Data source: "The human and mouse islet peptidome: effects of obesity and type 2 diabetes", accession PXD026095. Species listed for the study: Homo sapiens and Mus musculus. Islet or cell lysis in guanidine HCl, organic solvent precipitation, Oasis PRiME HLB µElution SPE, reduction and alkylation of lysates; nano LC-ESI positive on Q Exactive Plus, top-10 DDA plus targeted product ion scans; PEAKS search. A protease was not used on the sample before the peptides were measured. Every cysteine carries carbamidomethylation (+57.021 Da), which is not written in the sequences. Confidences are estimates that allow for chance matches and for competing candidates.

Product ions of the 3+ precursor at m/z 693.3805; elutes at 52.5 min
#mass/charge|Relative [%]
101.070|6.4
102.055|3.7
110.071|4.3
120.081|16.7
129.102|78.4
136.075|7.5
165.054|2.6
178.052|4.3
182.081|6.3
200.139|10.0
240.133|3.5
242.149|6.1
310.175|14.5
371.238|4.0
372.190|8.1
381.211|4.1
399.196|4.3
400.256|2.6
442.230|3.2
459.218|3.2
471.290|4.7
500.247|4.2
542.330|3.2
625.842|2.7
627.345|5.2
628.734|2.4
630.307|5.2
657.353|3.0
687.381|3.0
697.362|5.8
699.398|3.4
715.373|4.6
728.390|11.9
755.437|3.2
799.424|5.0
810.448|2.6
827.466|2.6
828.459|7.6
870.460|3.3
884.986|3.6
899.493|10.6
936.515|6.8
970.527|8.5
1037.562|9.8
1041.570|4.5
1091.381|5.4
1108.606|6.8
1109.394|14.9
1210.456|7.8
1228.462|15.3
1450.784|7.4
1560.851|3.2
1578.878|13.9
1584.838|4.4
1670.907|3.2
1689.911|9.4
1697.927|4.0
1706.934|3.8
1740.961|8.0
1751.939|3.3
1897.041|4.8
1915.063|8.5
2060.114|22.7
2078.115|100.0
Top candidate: [Gln->pyro-Glu]-QFLQKSLAAATGKQELAKY - 0.99
PTMs: cyclisation to pyroglutamate on the N-terminus | Formula: C95H152N24O28 | Error: -0.5 ppm | Share of listed intensity explained: 56% | Backbone bonds with an ion: 14 of 18 | Measured neutral mass: 2077.120 Da | Residues whose order the peaks leave open: Q1-L3, G12-Q14
Annotated peaks:
  182.081 y1
  310.175 y2
  381.211 y3
  936.515 y8
  1037.562 y9
  1108.606 y10
  625.842 y12^2
  1450.784 y14
  1578.878 y15
  1706.934 y16
  372.190 b3
  500.247 b4
  715.373 b6
  828.459 b7
  899.493 b8
  970.527 b9
  1041.570 b10
  728.390 b14^2
  1584.838 b15
  1697.927 b16
  884.986 b17^2
  1897.041 b18
  1560.851 y15-H2O
  1689.911 y16-NH3
  697.362 b6-H2O
  810.448 b7-H2O
  1751.939 b17-NH3
  687.381 precursor-H2O^3
  2078.115 precursor
  400.256 int. KSLA
  442.230 int. QELA
  101.070 imm Q
  102.055 imm E
  120.081 imm F
  136.075 imm Y